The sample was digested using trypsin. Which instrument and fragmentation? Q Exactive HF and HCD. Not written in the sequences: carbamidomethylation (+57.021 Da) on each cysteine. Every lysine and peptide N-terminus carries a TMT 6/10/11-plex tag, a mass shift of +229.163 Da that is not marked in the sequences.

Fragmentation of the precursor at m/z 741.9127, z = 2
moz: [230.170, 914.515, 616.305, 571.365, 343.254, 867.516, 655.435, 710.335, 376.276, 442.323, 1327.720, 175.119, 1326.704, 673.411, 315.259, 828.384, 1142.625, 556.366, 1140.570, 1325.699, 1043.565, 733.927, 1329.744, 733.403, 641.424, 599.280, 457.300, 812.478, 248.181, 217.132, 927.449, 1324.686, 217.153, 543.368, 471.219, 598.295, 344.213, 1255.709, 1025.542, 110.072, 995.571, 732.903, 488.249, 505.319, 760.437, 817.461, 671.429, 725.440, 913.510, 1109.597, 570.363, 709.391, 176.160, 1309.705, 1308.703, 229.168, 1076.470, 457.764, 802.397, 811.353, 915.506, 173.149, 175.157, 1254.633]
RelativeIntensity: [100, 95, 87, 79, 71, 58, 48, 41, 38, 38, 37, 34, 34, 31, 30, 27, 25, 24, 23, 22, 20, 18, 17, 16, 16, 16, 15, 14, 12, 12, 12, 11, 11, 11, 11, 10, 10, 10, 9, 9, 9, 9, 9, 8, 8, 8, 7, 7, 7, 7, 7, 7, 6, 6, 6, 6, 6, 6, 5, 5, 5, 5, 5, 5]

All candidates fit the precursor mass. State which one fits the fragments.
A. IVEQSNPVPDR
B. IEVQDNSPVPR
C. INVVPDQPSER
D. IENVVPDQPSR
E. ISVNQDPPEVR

Answer: C
Ion matches (b and y): 6 for A, 5 for B, 13 for C, 4 for D and 4 for E.

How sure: 99%
Peak assignments:
175.119: y1
230.170: cleaved tag
315.259: a1
343.254: b1
457.300: b2
471.219: y4-17
488.249: y4
556.366: b3
598.295: y5-18
599.280: y5-17
616.305: y5
655.435: b4
732.903: parent-18^2
733.403: parent-17^2
811.353: y7-17
828.384: y7
867.516: b6
927.449: y8
995.571: b7
1140.570: y10
1308.703: b10
1309.705: b10 isotope